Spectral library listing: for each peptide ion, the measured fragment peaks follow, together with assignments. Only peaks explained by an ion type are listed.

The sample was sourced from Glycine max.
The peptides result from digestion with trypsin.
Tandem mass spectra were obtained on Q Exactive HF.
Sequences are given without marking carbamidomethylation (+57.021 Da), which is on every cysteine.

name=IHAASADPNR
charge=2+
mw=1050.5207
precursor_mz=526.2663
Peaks
86.097: I = 159 "Imm-L/I", 110.072: I = 739 "Imm-H", 112.087: I = 19 "Imm-R-NH3", 175.119: I = 166 "y1", 181.108: I = 102 "internal HA-CO"
209.103: I = 218 "internal HA", 223.155: I = 198 "a2", 251.150: I = 640 "b2", 280.140: I = 47 "internal HAA", 322.187: I = 240 "b3"
368.204: I = 32 "y3-H2O", 369.187: I = 129 "y3-NH3", 386.214: I = 999 "y3", 469.724: I = 104 "y9++", 659.310: I = 74 "y6"
730.347: I = 219 "y7", 784.356: I = 21 "y8-NH3", 801.381: I = 466 "y8"
$$$$
Chance of being right: 0.99

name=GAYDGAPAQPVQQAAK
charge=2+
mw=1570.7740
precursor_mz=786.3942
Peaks
136.076: I = 553 "Imm-Y", 169.096: I = 95 "internal AP", 218.149: I = 53 "y2", 226.118: I = 53 "internal QP", 244.093: I = 51 "internal DGA"
257.124: I = 140 "internal QQ", 279.098: I = 222 "internal YD", 289.187: I = 56 "y3", 297.156: I = 388 "internal PAQ", 325.187: I = 103 "internal QPV"
336.119: I = 135 "internal YDG", 368.194: I = 49 "internal APAQ", 407.159: I = 96 "b4", 417.246: I = 51 "y4", 453.247: I = 117 "internal QPVQ"
493.277: I = 48 "internal PAQPV", 517.206: I = 140 "b6-H2O", 519.291: I = 112 "y10++", 524.284: I = 108 "internal PVQQA", 545.305: I = 128 "y5"
595.319: I = 52 "internal PVQQAA", 621.339: I = 55 "internal PAQPVQ", 741.424: I = 892 "y7", 852.459: I = 170 "y8-NH3", 940.519: I = 88 "y9"
1037.572: I = 999 "y10"
$$$$
Chance of being right: 0.99

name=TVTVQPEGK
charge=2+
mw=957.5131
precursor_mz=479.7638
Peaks
70.066: I = 63 "Imm-P", 72.082: I = 145 "Imm-V", 74.061: I = 89 "a1", 84.045: I = 38 "Imm-E-H2O", 84.081: I = 74 "Imm-K-NH3"
101.071: I = 151 "Imm-Q", 129.102: I = 112 "y1-H2O", 130.086: I = 27 "y1-NH3", 147.113: I = 35 "y1", 173.128: I = 999 "a2"
199.107: I = 18 "internal PE-CO", 201.123: I = 227 "b2", 204.134: I = 108 "y2", 227.102: I = 29 "internal PE", 284.124: I = 22 "internal PEG"
284.160: I = 26 "b3-H2O", 302.170: I = 23 "b3", 329.181: I = 30 "y6++", 333.174: I = 24 "y3", 430.229: I = 342 "y4"
540.277: I = 64 "y5-H2O", 541.262: I = 97 "y5-NH3", 558.284: I = 27 "y5", 657.357: I = 26 "y6", 758.402: I = 134 "y7"
$$$$
Chance of being right: 0.99

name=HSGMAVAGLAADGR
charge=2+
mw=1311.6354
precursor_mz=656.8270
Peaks
110.072: I = 999 "Imm-H", 143.118: I = 70 "internal AV-CO", 158.092: I = 46 "y1-NH3", 171.113: I = 31 "internal AV", 175.118: I = 85 "y1"
197.104: I = 97 "a2", 225.098: I = 421 "b2", 232.140: I = 536 "y2", 282.119: I = 72 "b3", 385.166: I = 32 "a4"
413.158: I = 70 "b4", 484.196: I = 82 "b5", 583.265: I = 32 "b6", 647.817: I = 167 "prec-H2O++", 659.347: I = 92 "y7"
730.381: I = 179 "y8", 806.400: I = 24 "b9-H2O", 829.454: I = 100 "y9", 900.487: I = 128 "y10", 1088.545: I = 251 "y12"
1175.579: I = 218 "y13"
$$$$
Chance of being right: 0.99

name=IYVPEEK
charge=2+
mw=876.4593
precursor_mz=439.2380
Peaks
70.066: I = 97 "Imm-P", 72.081: I = 89 "Imm-V", 84.045: I = 24 "Imm-E-H2O", 84.081: I = 41 "Imm-K-NH3", 86.097: I = 999 "Imm-L/I"
102.055: I = 22 "Imm-E", 129.102: I = 74 "y1-H2O", 130.086: I = 36 "y1-NH3", 136.075: I = 326 "Imm-Y", 147.112: I = 58 "y1"
169.133: I = 65 "internal VP-CO", 197.128: I = 30 "internal VP", 199.107: I = 31 "internal PE-CO", 227.102: I = 78 "internal PE", 249.159: I = 316 "a2"
258.144: I = 106 "y2-H2O", 276.155: I = 136 "y2", 277.154: I = 151 "b2", 356.144: I = 89 "internal PEE", 387.187: I = 36 "y3-H2O"
405.196: I = 22 "y3", 455.210: I = 23 "internal VPEE", 484.240: I = 24 "y4-H2O", 502.250: I = 348 "y4", 601.318: I = 84 "y5"
$$$$
Chance of being right: 0.99

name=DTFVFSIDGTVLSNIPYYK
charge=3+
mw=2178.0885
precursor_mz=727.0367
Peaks
173.127: I = 110 "internal SI-CO", 189.086: I = 146 "a2", 199.070: I = 114 "b2-H2O", 201.123: I = 89 "internal SI", 202.081: I = 89 "internal SN"
207.112: I = 33 "internal FS-CO", 217.081: I = 163 "b2", 219.149: I = 153 "internal FV-CO", 233.127: I = 131 "internal PY-CO", 235.107: I = 33 "internal FS"
247.143: I = 116 "internal FV", 249.123: I = 37 "internal TF", 261.123: I = 226 "internal PY", 310.176: I = 267 "y2", 315.166: I = 74 "internal LSN"
346.139: I = 517 "b3-H2O", 364.148: I = 239 "b3", 463.218: I = 190 "b4", 473.241: I = 92 "y3", 537.270: I = 28 "internal IPYY"
570.290: I = 999 "y4", 683.378: I = 38 "y5", 792.381: I = 35 "b7-H2O", 797.419: I = 79 "y6", 884.444: I = 227 "y7"
997.534: I = 151 "y8"
$$$$
Chance of being right: 0.99